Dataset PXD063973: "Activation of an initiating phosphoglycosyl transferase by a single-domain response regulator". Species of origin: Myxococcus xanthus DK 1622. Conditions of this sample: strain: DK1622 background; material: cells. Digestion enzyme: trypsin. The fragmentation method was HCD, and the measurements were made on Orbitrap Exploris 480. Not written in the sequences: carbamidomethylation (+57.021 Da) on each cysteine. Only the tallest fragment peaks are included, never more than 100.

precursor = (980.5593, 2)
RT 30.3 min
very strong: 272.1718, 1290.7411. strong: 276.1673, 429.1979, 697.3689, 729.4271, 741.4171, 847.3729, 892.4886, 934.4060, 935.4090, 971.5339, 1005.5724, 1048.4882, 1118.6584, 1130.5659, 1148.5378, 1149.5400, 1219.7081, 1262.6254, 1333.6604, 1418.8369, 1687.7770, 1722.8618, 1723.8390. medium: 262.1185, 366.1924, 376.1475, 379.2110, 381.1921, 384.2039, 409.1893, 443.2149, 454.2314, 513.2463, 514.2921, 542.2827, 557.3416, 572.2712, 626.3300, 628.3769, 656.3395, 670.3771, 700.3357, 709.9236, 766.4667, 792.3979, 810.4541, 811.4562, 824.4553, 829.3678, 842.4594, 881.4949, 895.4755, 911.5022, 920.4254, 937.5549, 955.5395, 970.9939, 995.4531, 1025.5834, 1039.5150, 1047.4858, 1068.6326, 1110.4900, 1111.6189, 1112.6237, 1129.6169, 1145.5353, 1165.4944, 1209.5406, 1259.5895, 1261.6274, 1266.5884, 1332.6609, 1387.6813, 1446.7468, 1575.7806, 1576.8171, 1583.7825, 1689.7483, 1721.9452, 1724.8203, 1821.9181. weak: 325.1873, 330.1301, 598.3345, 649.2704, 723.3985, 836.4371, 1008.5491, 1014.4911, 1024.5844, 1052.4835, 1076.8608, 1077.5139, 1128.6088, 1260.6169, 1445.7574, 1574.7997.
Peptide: VVDDLKATILYTAPTALR
Confidence: firm, 99%
Chemical formula: C89H150N22O27 | Calculated mass: 1959.1041 Da | Error: -0.0 ppm | Matched intensity: 30% | Bond coverage: 11 of 17 | Source protein: Acetyl-coenzyme A synthetase (acsA, Q1D030) | Protein's organism: Myxococcus xanthus | Precursor neutral mass: 1959.104 Da | Order not shown by the fragments: P14-R18
Fragment annotation: 557.3416 y5; 628.3769 y6; 729.4271 y7; 892.4886 y8; 1005.5724 y9; 1118.6584 y10; 1219.7081 y11; 1290.7411 y12; 1418.8369 y13; 709.9236 y13++; 766.4667 y14++; 881.4949 y16++; 429.1979 b4; 542.2827 b5; 670.3771 b6; 741.4171 b7; 842.4594 b8; 955.5395 b9; 1068.6326 b10; 723.3985 b7-H2O; 824.4553 b8-H2O; 330.1301 internal-VDD; 443.2149 internal-VDDL
Looks chimeric with: HVFELALTLSPGSAECAR/2 at m/z 979.49, with 384.2039 b3; 513.2463 b4; 626.3300 b5; 697.3689 b6; 810.4541 b7; 847.3729 y8; 911.5022 b8; 934.4060 y9; 1024.5844 b9; 1047.4858 y10; 1111.6189 b10; 1148.5378 y11; 1261.6274 y12; 1332.6609 y13